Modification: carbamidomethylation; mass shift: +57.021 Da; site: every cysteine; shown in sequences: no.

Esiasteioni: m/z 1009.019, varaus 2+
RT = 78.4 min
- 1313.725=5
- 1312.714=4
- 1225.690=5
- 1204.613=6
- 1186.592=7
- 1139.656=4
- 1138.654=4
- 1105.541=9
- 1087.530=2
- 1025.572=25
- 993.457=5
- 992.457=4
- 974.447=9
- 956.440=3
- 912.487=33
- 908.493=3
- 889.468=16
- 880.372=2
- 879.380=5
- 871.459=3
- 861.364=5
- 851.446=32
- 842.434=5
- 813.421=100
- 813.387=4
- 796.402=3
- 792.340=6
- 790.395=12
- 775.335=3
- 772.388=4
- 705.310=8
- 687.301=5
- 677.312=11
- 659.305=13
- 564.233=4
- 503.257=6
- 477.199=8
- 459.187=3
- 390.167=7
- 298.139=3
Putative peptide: DSIPEYSSILVPNVDNVR [fairly high]
PTMs: none | Monoisotopic mass: 2016.0164 Da | Cleavages seen: 8 of 17 | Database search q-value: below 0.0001 | Residues whose order the peaks leave open: D1-I3, P4-Y6, P12-V14, D15-R18
Interpreted peaks: y7+ = 813.421, y8+ = 912.487, y15++ = 851.446, y9+ = 1025.572, a6+ = 677.312, b9-H2O+ = 974.447, b10+ = 1105.541, b6+ = 705.310, internal PEYS = 477.199, internal PEY = 390.167, b11-H2O+ = 1186.592, y4+ = 503.257, b11+ = 1204.613, b7+ = 792.340, y15-H2O++ = 842.434, y11+ = 1225.690, b6-H2O+ = 687.301, b9+ M+1 = 993.457, y12+ M+1 = 1313.725, b8-H2O+ = 861.364, b8+ = 879.380, y12+ = 1312.714, internal PEYSS = 564.233, b9+ = 992.457, y10+ M+1 = 1139.656, y10+ = 1138.654, b3-H2O+ = 298.139, y7-NH3+ = 796.402, b10-H2O+ = 1087.530

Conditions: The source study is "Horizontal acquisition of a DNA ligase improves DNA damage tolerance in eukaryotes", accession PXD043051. The sample was taken from Adineta vaga. Soluble protein extraction by Dounce lysis, dialysis, FASP tryptic digestion, nanoUHPLC (C18 25 cm) on timsTOF Pro (Bruker) nanoLC-MS/MS. Sample details: material: whole animal soluble protein extract. Enzyme: trypsin. Mass spectrometer used: timsTOF Pro.